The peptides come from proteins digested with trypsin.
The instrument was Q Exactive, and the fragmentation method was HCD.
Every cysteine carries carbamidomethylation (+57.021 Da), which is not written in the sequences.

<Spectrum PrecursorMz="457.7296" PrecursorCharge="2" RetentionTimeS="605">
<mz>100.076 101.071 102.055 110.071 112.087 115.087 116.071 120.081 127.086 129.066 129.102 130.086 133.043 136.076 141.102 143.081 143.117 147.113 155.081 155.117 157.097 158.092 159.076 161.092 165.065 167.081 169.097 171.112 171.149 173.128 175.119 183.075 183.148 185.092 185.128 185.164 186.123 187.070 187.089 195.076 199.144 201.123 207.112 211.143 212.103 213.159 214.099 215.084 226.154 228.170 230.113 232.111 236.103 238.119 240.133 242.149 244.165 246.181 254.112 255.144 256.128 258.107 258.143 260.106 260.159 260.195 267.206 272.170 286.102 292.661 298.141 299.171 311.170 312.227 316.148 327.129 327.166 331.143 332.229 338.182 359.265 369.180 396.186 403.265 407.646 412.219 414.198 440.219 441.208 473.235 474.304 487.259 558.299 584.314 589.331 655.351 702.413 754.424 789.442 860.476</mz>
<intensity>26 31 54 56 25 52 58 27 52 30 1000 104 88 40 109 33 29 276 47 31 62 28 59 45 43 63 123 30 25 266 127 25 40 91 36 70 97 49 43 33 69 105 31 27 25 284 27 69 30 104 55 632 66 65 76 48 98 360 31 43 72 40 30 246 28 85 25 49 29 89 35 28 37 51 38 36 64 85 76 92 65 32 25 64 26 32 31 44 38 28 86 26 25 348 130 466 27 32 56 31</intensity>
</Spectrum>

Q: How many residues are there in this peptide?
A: 8 residues.

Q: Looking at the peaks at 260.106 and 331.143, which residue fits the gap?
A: A residue mass of 71.037, that of alanine (A), matches the observed gap of 71.037.

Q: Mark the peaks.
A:
imm(R-NH3) 112.087
a1 133.043
y1-NH3 158.092
y1 175.119
a2 232.111
y2-NH3 255.144
b2 260.106
y2 272.170
y5²⁺ 292.661
b3 331.143
y4 487.259
y5 584.314
y6 655.351
y7 754.424

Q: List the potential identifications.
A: CVAPTNPR, 99%

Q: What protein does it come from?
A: DNA replication licensing factor MCM6 (MCM6, Q14566), residues 302 to 309.

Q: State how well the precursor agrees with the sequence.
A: Using the theoretical m/z of 457.7293, one obtains an error of +0.7 ppm.

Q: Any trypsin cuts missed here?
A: The peptide contains none.